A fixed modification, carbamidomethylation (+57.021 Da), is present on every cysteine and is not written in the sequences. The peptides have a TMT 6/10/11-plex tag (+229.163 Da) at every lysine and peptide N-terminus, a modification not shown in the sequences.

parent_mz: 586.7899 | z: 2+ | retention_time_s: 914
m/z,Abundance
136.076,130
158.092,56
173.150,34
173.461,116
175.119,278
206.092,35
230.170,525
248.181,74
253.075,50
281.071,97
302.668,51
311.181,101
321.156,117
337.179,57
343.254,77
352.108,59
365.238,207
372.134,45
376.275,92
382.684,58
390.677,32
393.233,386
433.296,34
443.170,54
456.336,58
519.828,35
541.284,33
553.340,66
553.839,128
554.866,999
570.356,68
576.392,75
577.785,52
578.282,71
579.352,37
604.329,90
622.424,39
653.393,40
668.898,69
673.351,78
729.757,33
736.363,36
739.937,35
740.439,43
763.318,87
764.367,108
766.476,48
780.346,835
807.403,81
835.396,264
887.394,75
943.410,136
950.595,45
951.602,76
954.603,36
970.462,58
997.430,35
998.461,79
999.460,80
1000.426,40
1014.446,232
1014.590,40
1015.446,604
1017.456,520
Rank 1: YPNCAYR
Match probability: 95%
PTMs: only the fixed ones
Formula: C49[13C]4H78N13[15N]O14S
Share of listed intensity explained: 44%
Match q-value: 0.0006
Source protein: Ribonuclease pancreatic (RNASE1, P07998)
Order taken from the database: P2-N3
Annotation: 136.076 is immonium Y, 158.092 is y1-NH3, 175.119 is y1, 230.170 is cleaved tag, 321.156 is y2-NH3, 365.238 is a1, 372.134 is internal-PNC, 390.677 is y6 2+, 393.233 is b1, 443.170 is internal-PNCA, 577.785 is p-H2O 2+, 578.282 is p-NH3 2+, 604.329 is b3, 736.363 is a4, 763.318 is y6-NH3, 764.367 is b4, 780.346 is y6, 807.403 is a5, 835.396 is b5, 970.462 is a6, 998.461 is b6, 999.460 is b6 isotope

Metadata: Sample from Homo sapiens. The protease here was trypsin. Recorded with HCD fragmentation (instrument: Orbitrap Fusion).